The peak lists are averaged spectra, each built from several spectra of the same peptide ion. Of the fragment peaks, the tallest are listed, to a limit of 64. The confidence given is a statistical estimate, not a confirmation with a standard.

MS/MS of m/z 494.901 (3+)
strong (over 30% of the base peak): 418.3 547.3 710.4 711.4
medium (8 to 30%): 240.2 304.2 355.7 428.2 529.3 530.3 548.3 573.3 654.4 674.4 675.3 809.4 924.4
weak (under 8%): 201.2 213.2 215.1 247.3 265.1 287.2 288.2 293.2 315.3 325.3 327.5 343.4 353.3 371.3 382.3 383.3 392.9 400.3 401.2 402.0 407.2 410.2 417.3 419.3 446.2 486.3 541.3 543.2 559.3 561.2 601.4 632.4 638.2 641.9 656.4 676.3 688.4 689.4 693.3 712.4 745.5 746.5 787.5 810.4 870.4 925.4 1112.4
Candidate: IGSLGMDVYENER
Probability: 99%
PTMs: none
Chemical formula: C62H99N17O23S
Calculated monoisotopic mass: 1481.6820 Da
Intensity explained: 67%
Backbone bonds with an ion: 8 of 12
Source protein: D-lactate dehydrogenase (ldhA, P52643)
Organism: Escherichia coli
Interpreted peaks: 240.2 b3-H2O, 287.2 y2-NH3, 304.2 y2, 353.3 b4-H2O, 355.7 y5 2+, 371.3 b4, 401.2 y3-NH3, 410.2 b5-H2O, 418.3 y3, 419.3 y3 isotope, 428.2 b5, 529.3 y4-H2O, 541.3 b6-H2O, 547.3 y4, 548.3 y4 isotope, 559.3 b6, 656.4 b7-H2O, 674.4 b7, 675.3 b7 isotope, 693.3 y5-NH3, 710.4 y5, 711.4 y5 isotope, 809.4 y6, 810.4 y6 isotope, 924.4 y7, 925.4 y7 isotope, 1112.4 y9

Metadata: The analysed material came from Escherichia coli. How were the ions fragmented? By HCD. Expect fragment mass errors of up to 0.5 m/z.